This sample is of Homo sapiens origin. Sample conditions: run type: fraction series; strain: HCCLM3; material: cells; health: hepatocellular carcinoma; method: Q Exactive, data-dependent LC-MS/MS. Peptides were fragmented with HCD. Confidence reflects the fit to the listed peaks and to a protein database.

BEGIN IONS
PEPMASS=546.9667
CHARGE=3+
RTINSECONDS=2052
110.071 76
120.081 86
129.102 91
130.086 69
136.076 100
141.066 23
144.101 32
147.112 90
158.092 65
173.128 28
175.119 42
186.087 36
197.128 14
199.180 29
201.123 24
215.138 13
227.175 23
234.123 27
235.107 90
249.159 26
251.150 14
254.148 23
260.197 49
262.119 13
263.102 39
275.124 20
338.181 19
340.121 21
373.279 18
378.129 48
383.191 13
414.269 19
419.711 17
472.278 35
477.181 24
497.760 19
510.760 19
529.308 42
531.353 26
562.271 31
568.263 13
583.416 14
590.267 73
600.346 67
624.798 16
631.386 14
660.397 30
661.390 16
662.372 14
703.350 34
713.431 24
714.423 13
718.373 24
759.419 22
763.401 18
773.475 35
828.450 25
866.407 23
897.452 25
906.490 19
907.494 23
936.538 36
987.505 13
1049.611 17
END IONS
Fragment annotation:
ion	m/z
y1+ +K	147.112
y2+ +L	260.197
y3+ +L	373.279
y5+ +GT	531.353
y6+ +E	660.397
y7+ +L	773.475
y8+ +Y	936.538
y9+ +I	1049.611
y11++ +HH	662.372
y13++ +SD	763.401
b2+ +LS	201.123
b5+ +DHH	590.267
b6+ +I	703.350
b7+ +Y	866.407
y1-H2O+	129.102
y1-NH3+	130.086
b11-H2O++	624.798
a2+	173.128
a5+	562.271
int SDH	340.121
int SDHH	477.181
H immonium	110.071
Y immonium	136.076
Candidate: LSDHHIYLEGTLLK (near certain)
Molecular formula: C75H119N19O22; Theoretical neutral mass: 1637.8777 Da; Mass error: +0.3 ppm; Source protein: Fructose-bisphosphate aldolase A (ALDOA, P04075); Protein's organism: Homo sapiens; Observed mass: 1637.878 Da